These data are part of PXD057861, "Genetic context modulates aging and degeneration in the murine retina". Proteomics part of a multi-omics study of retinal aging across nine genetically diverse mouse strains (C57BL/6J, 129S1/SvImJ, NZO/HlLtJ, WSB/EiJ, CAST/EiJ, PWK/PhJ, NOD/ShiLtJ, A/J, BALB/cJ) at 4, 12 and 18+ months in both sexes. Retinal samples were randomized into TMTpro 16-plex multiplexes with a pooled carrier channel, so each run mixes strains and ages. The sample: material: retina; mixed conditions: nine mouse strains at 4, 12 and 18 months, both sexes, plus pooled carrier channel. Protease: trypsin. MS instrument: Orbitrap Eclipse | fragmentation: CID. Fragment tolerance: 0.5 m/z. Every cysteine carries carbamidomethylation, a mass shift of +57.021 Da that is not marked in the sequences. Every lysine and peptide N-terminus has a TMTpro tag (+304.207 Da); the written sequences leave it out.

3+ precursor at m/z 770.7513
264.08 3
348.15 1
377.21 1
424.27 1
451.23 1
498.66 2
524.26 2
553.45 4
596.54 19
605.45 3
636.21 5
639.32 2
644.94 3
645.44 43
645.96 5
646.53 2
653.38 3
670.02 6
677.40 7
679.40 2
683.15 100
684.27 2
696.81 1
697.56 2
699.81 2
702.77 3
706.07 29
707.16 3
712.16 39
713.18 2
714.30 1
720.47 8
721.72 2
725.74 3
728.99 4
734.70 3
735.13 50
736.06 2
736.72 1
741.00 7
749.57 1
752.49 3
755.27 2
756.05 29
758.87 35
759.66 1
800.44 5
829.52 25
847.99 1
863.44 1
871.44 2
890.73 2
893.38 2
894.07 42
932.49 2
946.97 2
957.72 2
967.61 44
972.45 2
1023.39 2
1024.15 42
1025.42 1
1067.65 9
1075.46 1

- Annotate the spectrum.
  264.08 y3 +SSA, 524.26 y5 +FL, 653.38 y6 +E, 800.44 y7 +F, 972.45 y9 +TA, 946.97 y14^2, 605.45 b5^2, 670.02 b6^2 +E, 720.47 b7^2 +T, 756.05 b8^2 +A, 829.52 b9^2 +F, 894.07 b10^2 +E, 967.61 b11^2 +F, 1024.15 b12^2 +L, 1067.65 b13^2 +S, 596.54 b5-H2O^2

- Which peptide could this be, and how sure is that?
  LTEEKETAFEFLSSA (99%)

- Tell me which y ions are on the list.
  y3, y5, y6, y7, y9 and y14.